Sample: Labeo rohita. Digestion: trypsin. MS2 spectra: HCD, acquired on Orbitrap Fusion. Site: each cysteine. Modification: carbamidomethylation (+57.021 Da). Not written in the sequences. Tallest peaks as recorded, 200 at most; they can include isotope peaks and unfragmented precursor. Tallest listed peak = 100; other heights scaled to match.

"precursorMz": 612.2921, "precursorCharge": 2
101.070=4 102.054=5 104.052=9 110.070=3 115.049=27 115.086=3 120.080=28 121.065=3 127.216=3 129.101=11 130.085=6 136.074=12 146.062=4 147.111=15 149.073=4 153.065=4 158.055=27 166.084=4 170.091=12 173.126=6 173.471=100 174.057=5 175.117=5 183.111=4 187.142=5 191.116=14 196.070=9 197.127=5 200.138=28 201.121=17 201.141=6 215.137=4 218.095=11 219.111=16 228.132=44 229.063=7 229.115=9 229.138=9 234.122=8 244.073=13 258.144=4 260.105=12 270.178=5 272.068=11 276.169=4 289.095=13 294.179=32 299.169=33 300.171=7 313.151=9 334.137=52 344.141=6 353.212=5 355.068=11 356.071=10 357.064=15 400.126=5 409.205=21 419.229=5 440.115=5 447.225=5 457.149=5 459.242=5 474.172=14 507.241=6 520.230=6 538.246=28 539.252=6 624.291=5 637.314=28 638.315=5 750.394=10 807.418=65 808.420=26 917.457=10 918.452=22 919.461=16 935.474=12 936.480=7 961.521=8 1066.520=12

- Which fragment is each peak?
  y1 +K at 147.111 | y2 +F at 294.179 | y3 +D at 409.205 | y4 +E at 538.246 | y5 +V at 637.314 | y6 +L at 750.394 | y7 +G at 807.418 | y8 +Q at 935.474 | y9 +M at 1066.520 | b1 +(carb)-N at 158.055 | b2 +M at 289.095 | b4 +QG at 474.172 | y1-18 at 129.101 | y1-17 at 130.085 | y2-18 at 276.169 | y4-18 at 520.230 | y8-18 at 917.457 | y8-17 at 918.452 | b2-17 at 272.068 | b3-17 at 400.126 | b4-17 at 457.149 | int(GLV) at 270.178 | int(QGL) at 299.169 | int(VED) at 344.141 | imm Q at 101.070 | imm E at 102.054 | imm M at 104.052 | imm F at 120.080 | int(QGL) 13C at 300.171 | y4 13C at 539.252 | y5 13C at 638.315 | y7 13C at 808.420 | y8-17 13C at 919.461 | y8 13C at 936.480

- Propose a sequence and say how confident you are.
  (carb)-NMQGLVEDFK
Est. probability: 85%

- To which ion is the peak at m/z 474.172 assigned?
  The identity of the m/z 474.172 peak is b4: the first 4 residues (NMQG), charge 1+.

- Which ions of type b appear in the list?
  b1, b2 and b4.